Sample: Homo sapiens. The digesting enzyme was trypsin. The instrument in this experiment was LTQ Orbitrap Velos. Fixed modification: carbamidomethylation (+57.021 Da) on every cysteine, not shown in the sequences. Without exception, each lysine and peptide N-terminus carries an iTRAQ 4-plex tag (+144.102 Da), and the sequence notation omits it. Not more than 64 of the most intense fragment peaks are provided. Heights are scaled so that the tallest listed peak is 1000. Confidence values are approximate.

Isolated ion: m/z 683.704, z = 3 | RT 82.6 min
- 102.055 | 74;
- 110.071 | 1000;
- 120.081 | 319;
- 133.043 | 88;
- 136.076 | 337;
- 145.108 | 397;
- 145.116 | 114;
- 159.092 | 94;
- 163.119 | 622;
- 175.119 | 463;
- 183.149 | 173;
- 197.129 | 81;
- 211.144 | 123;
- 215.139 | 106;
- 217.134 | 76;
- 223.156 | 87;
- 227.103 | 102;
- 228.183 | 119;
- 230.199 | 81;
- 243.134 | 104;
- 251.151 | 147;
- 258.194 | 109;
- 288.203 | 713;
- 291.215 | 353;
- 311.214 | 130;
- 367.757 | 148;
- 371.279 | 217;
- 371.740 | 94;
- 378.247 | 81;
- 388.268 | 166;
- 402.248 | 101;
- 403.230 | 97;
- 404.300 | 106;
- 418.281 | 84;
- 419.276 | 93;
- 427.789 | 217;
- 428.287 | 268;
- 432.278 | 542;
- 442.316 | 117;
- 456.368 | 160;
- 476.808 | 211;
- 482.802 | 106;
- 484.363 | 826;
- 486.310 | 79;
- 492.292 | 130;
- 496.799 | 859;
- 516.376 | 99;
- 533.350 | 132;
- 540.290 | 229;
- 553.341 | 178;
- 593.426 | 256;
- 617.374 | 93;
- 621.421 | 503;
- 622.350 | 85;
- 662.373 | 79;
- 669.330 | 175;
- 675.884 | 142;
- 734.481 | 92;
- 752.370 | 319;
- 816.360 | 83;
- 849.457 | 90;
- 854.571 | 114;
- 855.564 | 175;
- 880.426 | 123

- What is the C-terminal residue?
  R (arginine).

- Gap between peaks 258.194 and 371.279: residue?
  For a gap of 113.085, the match is leucine or isoleucine (L/I), with residue mass 113.084.

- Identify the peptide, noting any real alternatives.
  LLLHLEELQM[+15.9949]EHDIR [0.99]

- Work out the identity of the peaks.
  - imm(H), 110.071
- b7²⁺, 496.799
- b3, 484.363
- y2, 288.203
- b6²⁺, 432.278
- b4, 621.421
- y1, 175.119
- cleaved tag, 145.108
- y6-CH4SO, 752.370
- a4, 593.426
- y4, 540.290
- b2, 371.279
- b8²⁺, 553.341
- y5, 669.330
- a3, 456.368
- b5²⁺, 367.757
- internal-LH, 251.151
- b4²⁺, 311.214
- y7-CH4SO, 880.426
- b1, 258.194
- internal-LE-CO, 215.139
- internal-LE, 243.134
- y3, 403.230
- b9²⁺, 617.374
- internal-LH-CO, 223.156
- a1, 230.199
- precursor-CH4SO³⁺, 662.373
- imm(E), 102.055

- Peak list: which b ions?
  b1, b2, b3, b4, b5, b6, b7, b8 and b9.

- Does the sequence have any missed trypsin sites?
  The peptide contains none.

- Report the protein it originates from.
  Helicase MOV-10 (MOV10, Q9HCE1), residues 342 to 356.